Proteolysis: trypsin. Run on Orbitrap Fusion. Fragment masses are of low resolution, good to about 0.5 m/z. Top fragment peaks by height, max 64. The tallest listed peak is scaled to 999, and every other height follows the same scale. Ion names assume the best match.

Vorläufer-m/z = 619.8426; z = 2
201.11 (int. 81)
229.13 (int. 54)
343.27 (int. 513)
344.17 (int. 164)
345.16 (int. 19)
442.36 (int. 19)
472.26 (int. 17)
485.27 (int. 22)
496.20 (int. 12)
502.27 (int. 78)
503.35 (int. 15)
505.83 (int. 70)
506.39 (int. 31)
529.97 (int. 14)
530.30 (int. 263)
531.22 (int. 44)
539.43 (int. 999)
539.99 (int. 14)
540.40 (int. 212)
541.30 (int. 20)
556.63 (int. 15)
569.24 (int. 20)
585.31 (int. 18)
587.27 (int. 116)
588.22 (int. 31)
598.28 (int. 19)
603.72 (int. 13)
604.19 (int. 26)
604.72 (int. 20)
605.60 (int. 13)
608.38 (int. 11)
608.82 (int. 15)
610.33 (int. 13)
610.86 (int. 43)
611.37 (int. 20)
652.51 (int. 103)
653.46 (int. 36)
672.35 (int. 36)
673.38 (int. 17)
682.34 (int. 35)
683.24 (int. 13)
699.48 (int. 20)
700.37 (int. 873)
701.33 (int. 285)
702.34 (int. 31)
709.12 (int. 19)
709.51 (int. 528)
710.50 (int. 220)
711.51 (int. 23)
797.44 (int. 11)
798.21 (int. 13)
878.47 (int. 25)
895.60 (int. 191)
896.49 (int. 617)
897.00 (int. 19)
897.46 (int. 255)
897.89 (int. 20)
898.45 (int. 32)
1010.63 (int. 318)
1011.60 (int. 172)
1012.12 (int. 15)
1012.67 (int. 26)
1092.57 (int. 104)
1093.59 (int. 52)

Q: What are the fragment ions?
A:
539.43  y5
700.37  b6
896.49  b8
709.51  y7
343.27  y3
1010.63  y9
701.33  b6 iso1
530.30  b4
710.50  y7 iso1
895.60  y8
1011.60  y9 iso1
344.17  b3
587.27  b5
1092.57  b10
652.51  y6
201.11  a2
502.27  a4
505.83  y9(2+)
229.13  b2
1093.59  b10 iso1
531.22  b4 iso1
610.86  parent-H2O(2+)
653.46  y6 iso1
672.35  a6
682.34  b6-H2O
588.22  b5 iso1
442.36  y4
683.24  b6-H2O iso1
797.44  b7

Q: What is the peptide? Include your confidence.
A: DIDWGIPVPVK
Posterior probability: 0.99

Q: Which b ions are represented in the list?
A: b2, b3, b4, b5, b6, b7, b8 and b10.

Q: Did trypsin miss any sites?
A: Zero missed sites.